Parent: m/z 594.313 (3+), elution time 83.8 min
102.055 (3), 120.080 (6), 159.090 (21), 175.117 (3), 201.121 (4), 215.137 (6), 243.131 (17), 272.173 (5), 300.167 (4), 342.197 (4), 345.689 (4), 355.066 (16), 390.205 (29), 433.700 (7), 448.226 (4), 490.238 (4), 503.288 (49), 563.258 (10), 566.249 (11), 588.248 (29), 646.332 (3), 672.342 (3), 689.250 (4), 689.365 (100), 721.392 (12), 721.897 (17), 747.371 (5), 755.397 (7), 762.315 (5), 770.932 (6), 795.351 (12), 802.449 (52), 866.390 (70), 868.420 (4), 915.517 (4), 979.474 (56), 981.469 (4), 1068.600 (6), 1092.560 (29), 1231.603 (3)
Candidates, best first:
1. DEAHITQALIWLSQR 99%
Modified residues: none
Formula: C79H125N23O24
Share of listed intensity explained: 73%
Backbone bonds with an ion: 8 of 14
Protein match: Alpha-2-macroglobulin (A2M, P01023)
Position in protein: 1059-1073
Protein's organism: Homo sapiens
Specificity: one end was not made by the enzyme
Fragment annotation:
175.12  y1
390.21  y3
503.29  y4
689.37  y5
802.45  y6
566.25  b5
795.35  b7
866.39  b8
433.70  b8++
979.47  b9
490.24  b9++
1092.56  b10
672.34  y5-NH3
201.12  internal-LS
215.14  internal-IT
272.17  internal-IW-CO
300.17  internal-IW
102.06  E immonium
159.09  W immonium

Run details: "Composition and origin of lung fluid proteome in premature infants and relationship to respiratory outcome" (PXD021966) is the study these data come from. Organism(s): Homo sapiens. Digestion was done with trypsin. How were the spectra acquired? On Q Exactive, using HCD.